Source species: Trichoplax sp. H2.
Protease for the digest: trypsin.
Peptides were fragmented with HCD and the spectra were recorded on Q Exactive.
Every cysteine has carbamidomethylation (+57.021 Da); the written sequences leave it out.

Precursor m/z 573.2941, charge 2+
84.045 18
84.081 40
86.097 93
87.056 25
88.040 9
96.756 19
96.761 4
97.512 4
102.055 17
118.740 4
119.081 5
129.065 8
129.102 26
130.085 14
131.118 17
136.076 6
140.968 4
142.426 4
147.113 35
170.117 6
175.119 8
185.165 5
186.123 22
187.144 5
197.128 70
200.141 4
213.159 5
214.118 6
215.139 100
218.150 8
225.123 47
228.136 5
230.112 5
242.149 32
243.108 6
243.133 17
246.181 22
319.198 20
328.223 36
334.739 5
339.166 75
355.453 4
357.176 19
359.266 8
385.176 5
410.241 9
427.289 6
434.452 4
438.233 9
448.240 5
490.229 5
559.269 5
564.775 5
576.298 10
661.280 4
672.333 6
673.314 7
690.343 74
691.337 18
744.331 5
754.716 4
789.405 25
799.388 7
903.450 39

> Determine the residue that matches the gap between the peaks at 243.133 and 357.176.
Subtraction gives 114.043, which matches the residue mass of asparagine (N) (114.043).

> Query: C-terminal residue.
K, that is, lysine.

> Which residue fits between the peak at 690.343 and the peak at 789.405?
The residue matching the gap of 99.062 is valine (V), residue mass 99.068.

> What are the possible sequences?
ELNVNQETAK (prob. 0.99)

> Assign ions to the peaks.
imm. E-18 84.045; imm. K-17 84.081; imm. L/I 86.097; imm. N 87.056; a_1 102.055; y_1-18 129.102; y_1-17 130.085; y_1 147.113; int(NV-28) 186.123; y_2-18 200.141; int(NV) 214.118; a_2 215.139; y_2 218.150; b_2-18 225.123; int(LN) 228.136; int(NQ) 243.108; b_2 243.133; y_3 319.198; b_3-18 339.166; b_3 357.176; b_4-18 438.233; y_4 448.240; y_5-17 559.269; precursor-17(2+) 564.775; y_5 576.298; y_6-18 672.333; y_6-17 673.314; y_6 690.343; y_7 789.405; y_8 903.450

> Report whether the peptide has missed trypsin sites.
None were missed.

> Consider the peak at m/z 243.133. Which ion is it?
Assignment for m/z 243.133: b_2, i.e. the first 2 residues (EL), charge 1+.